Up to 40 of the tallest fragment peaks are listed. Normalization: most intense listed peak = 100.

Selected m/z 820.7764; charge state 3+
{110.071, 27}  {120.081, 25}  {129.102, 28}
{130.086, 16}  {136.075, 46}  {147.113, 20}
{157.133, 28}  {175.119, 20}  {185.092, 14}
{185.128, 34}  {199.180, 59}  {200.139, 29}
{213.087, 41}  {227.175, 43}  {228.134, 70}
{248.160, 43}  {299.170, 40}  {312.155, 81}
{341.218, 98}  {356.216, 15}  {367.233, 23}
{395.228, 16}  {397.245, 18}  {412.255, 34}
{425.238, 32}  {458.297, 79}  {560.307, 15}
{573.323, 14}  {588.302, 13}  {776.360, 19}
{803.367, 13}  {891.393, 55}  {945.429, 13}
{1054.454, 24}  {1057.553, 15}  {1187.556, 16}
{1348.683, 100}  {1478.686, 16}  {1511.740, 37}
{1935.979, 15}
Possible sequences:
1) ILNLAPDVIYPGHGNVVDDPITK, 85%
2) ILNALPDVIYPGHGNVVDDPITK, 5%
The order of two neighbouring residues is in doubt.
Formula: C112H178N28O34 | Error: +0.5 ppm | Observed mass: 2459.307 Da | Stretches of unproven order: L4-A5, P6-I9, P11-H13, G14-D18, P20-I21
Annotated peaks, taking the likeliest candidate: 110.07 immonium H, 129.10 y1-H2O, 130.09 y1-NH3, 136.08 immonium Y, 147.11 y1, 157.13 internal LA-CO, 185.09 internal PD-CO, 185.13 internal LA, 199.18 a2, 200.14 internal LN-CO, 213.09 internal PD, 227.18 b2, 228.13 internal LN, 248.16 y2, 299.17 internal NLA, 312.16 internal PDV, 341.22 b3, 412.26 internal LNLA, 425.24 internal PDVI, 458.30 y4, 573.32 y5, 588.30 internal PDVIY, 1057.55 y10, 1348.68 y13, 1511.74 y14, 1935.98 y18

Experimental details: Organisms in this study: Spodoptera frugiperda and Trichoplusia ni. Experimental condition: strain: Sf21; material: cells; extract: tryptic peptides, high pH reversed-phase prefractionated; method: MaxQuant Andromeda peak list, HCD FTMS. Peptides were produced with trypsin as the protease. Multiply charged fragments may be listed at their singly charged m/z, since the data were charge-deconvoluted.